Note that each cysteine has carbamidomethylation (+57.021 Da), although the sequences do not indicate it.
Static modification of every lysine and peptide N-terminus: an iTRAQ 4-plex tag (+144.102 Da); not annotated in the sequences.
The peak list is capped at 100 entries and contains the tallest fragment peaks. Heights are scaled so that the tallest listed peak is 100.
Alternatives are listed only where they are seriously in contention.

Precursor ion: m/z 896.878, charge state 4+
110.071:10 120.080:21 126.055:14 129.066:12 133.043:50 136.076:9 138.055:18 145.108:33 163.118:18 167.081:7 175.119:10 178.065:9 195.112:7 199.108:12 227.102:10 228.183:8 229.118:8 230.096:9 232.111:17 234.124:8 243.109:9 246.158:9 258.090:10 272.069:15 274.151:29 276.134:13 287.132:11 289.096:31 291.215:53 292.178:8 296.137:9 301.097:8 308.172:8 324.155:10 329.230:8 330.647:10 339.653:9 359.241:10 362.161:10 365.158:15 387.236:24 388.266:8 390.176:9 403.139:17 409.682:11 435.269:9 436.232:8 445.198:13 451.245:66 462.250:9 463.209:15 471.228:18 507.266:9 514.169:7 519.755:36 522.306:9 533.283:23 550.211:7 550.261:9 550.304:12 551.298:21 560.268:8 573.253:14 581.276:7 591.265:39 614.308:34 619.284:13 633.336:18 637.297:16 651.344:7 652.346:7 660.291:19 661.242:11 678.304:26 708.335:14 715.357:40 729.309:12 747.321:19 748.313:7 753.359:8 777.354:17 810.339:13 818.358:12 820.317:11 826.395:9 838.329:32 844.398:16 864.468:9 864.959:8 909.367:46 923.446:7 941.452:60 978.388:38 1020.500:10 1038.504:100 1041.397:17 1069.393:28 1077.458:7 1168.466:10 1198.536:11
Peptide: GCTQSCACVEGNIQCQNFQCPPETYCK, confident, 99%
Elemental formula: C139[13C]6H226N42[15N]2O50S6; Backbone bonds with an ion: 16 of 26; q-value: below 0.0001; Order not fixed by the main ion series: G1-C2, E10-Q19
Peak annotations: 291.215 -> y1 +K, 451.245 -> y2 +C, 614.308 -> y3 +Y, 715.357 -> y4 +T, 844.398 -> y5 +E, 941.452 -> y6 +P, 471.228 -> y6 2+, 1038.504 -> y7 +P, 519.755 -> y7 2+, 1198.536 -> y8 +C, 362.161 -> b2 +GC, 463.209 -> b3 +T, 591.265 -> b4 +Q, 678.304 -> b5 +S, 838.329 -> b6 +C, 909.367 -> b7 +A, 1069.393 -> b8 +C, 1168.466 -> b9 +V, 826.395 -> y5-H2O, 923.446 -> y6-H2O, 1020.500 -> y7-H2O, 445.198 -> b3-H2O, 573.253 -> b4-H2O, 660.291 -> b5-H2O, 820.317 -> b6-H2O, 810.339 -> a6, 1041.397 -> a8, 195.112 -> int. PP, 199.108 -> int. PE-CO, 227.102 -> int. PE, 229.118 -> int. VE, 230.096 -> int. CP-CO, 243.109 -> int. QN, 258.090 -> int. CP, 276.134 -> int. FQ, 289.096 -> int. QC, 324.155 -> int. PPE, 390.176 -> int. QNF, 403.139 -> int. CQN, 550.211 -> int. CQNF, 120.080 -> imm. F, 133.043 -> imm. C(cam), 136.076 -> imm. Y, 145.108 -> intact tag

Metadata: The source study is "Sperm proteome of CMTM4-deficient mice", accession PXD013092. Sample source (organism): Mus musculus. Experimental condition: material: sperm; itraq mix: Cmtm4 knockout and wild type. The proteins had been digested by trypsin. MS instrument: Q Exactive.